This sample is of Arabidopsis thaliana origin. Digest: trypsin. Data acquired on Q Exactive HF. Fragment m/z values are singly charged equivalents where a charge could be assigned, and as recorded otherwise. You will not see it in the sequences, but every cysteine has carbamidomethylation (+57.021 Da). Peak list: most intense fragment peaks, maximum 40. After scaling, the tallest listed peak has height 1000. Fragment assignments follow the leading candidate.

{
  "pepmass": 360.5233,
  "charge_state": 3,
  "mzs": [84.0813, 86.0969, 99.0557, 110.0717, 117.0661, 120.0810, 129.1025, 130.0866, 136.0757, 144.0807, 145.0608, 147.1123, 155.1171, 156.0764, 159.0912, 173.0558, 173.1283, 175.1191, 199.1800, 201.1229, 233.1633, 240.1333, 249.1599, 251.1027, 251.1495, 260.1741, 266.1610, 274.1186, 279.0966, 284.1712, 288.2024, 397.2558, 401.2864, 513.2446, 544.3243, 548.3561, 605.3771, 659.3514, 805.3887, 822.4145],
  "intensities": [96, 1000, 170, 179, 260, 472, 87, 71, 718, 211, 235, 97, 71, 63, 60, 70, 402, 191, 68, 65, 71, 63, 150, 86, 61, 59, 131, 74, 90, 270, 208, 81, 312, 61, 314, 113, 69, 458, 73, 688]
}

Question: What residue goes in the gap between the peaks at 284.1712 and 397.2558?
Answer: It works out to 113.0846, which fits leucine or isoleucine (L/I) (residue mass 113.0841).

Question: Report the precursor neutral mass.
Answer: The value is 1078.548 Da, the product of (m/z − 1.00728) and 3.

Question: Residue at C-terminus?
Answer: Residue: lysine (K).

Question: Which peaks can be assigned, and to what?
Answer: [(84.0813, "imm. K-17"), (86.0969, "imm. L/I"), (110.0717, "imm. H"), (117.0661, "a2"), (120.0810, "imm. F"), (129.1025, "y1-18"), (130.0866, "y1-17"), (136.0757, "imm. Y"), (145.0608, "b2"), (147.1123, "y1"), (173.1283, "int SI-28"), (201.1229, "int SI"), (240.1333, "b3-18"), (251.1027, "int YD-28"), (251.1495, "int LH"), (266.1610, "y2-18"), (279.0966, "int YD"), (284.1712, "y2"), (397.2558, "y3"), (513.2446, "int DFLH"), (544.3243, "y4"), (659.3514, "y5"), (805.3887, "y6-17"), (822.4145, "y6")]

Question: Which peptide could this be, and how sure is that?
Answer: GSIYDFLHK
Confidence in the match: 0.99

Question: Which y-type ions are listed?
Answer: y1, y2, y3, y4, y5 and y6.